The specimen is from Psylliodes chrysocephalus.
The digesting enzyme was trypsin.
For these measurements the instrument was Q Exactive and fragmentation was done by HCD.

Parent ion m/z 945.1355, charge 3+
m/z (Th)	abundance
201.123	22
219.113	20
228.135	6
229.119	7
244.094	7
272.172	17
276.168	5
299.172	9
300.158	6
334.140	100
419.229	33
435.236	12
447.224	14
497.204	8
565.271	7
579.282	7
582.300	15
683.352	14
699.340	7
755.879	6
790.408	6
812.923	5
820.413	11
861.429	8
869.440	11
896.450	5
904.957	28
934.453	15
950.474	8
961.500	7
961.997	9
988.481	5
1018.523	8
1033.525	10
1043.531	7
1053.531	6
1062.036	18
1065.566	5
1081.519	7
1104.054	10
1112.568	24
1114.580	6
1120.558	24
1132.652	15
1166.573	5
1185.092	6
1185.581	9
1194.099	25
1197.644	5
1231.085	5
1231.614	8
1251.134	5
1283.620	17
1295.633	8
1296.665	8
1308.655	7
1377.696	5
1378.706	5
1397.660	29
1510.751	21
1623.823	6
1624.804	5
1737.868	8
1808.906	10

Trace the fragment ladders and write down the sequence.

Precursor neutral mass is 2832.385 Da (m/z 945.1355, charge state 3+).

The y ladder begins at 19.018 (water plus a proton) and is read from the C-terminus:
y2 272.172: +253.154 = a gap that fits P + R (order open)
y3 435.236: +163.064 = Y
y4 582.300: +147.064 = F
y5 683.352: +101.052 = T
y6 820.413: +137.061 = H
y7 934.453: +114.040 = N
y8 1033.525: +99.072 = V
y9 1120.558: +87.033 = S
y10 1283.620: +163.062 = Y
y11 1397.660: +114.040 = N
y12 1510.751: +113.091 = L/I
y13 1623.823: +113.072 = L/I
y14 1737.868: +114.045 = N
y15 1808.906: +71.038 = A
From the final y ion to the full peptide (MH+): 1024.49 = an unassigned stretch

b ions: N-terminus first, starting mass one proton (1.007):
b2 219.113: +218.106 = a gap that fits A + F (order open)
b3 334.140: +115.027 = D
b4 447.224: +113.084 = L/I

From b 447.224, y 1808.906 and the neutral mass: 578.27 = an unassigned stretch

What the steps support is (218.106 Da)DL(578.27 Da)ANLLNYSVNHTFY(253.154 Da); they leave the rest open. I and L are not distinguished.

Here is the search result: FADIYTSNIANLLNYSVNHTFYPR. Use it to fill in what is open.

218.106: FA, 218.106 by calculation
578.27: YTSNI, 578.270 by calculation
253.154: PR, 253.154 by calculation
Calculated mass 2832.387 Da; observed 2832.385 Da.

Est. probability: 0.99
Matched peaks:
201.12  int(DI-CO)
219.11  b2
228.14  int(NI)
229.12  int(DI)
272.17  y2
299.17  int(NIA)
300.16  int(ADI)
334.14  b3
419.23  a4
435.24  y3
447.22  b4
565.27  y4-NH3
582.30  y4
683.35  y5
699.34  y11²⁺
755.88  y12²⁺
820.41  y6
869.44  y14²⁺
896.45  y15-NH3²⁺
904.96  y15²⁺
934.45  y7
961.50  y16²⁺
962.00  y16²⁺ iso1
1018.52  y17²⁺
1033.53  y8
1053.53  y18-NH3²⁺
1062.04  y18²⁺
1104.05  y19-NH3²⁺
1112.57  y19²⁺
1120.56  y9
1185.09  y20-H2O²⁺
1185.58  y20-NH3²⁺
1194.10  y20²⁺
1283.62  y10
1397.66  y11
1510.75  y12
1623.82  y13
1737.87  y14
1808.91  y15